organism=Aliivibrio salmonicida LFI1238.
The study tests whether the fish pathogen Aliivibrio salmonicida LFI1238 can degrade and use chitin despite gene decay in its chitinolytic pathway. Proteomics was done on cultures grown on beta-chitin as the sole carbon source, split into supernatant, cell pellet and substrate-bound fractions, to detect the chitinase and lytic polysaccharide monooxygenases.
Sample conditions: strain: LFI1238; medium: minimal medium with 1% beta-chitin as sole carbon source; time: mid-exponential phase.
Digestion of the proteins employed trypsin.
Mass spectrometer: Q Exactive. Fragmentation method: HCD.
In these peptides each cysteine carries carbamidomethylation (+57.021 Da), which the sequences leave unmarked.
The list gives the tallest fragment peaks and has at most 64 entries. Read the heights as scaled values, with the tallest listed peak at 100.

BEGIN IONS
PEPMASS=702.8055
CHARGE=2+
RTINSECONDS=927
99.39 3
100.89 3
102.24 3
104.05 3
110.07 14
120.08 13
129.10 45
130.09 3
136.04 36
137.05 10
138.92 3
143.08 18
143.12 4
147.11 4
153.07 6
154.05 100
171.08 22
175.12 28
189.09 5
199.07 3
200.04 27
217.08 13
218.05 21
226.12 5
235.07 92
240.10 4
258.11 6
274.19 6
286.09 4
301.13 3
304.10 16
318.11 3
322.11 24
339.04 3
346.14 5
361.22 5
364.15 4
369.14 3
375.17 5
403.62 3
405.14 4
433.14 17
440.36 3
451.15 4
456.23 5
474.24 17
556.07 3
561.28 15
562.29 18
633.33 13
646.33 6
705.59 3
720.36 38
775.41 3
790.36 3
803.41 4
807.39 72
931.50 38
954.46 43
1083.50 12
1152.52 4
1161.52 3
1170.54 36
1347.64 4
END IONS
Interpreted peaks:
175.12 y1 +R
274.19 y2 +V
361.22 y3 +S
562.29 y5 +SN
633.33 y6 +A
720.36 y7 +S
807.39 y8 +S
954.46 y9 +F
1083.50 y10 +E
1170.54 y11 +S
235.07 b2 +SM[Oxidation]
322.11 b3 +S
451.15 b4 +E
790.36 y8-NH3
1152.52 y11-H2O
171.08 b2-CH4SO
258.11 b3-CH4SO
304.10 b3-H2O
433.14 b4-H2O
189.09 SE-CO internal
199.07 SE-H2O internal
217.08 SE internal
346.14 SEF-H2O internal
364.15 SEF internal
104.05 imm(M)
120.08 imm(F)
Interpretation: SM[Oxidation]SEFSSASNSVR
Assignment confidence: 99%
Alternatives: none close
Modified residues: oxidation on M2
Calculated monoisotopic mass: 1403.5987 Da
Precursor mass error: -1.6 ppm
Share of listed intensity explained: 53%
Bonds covered: 10 of 12
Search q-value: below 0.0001
Protein match: Probable HTH-type transcriptional regulator LeuO (leuO, B6EMM9)
Position in protein: 2-14
Measured neutral mass: 1403.596 Da
Order not shown by the fragments: S1-M2, S9-N10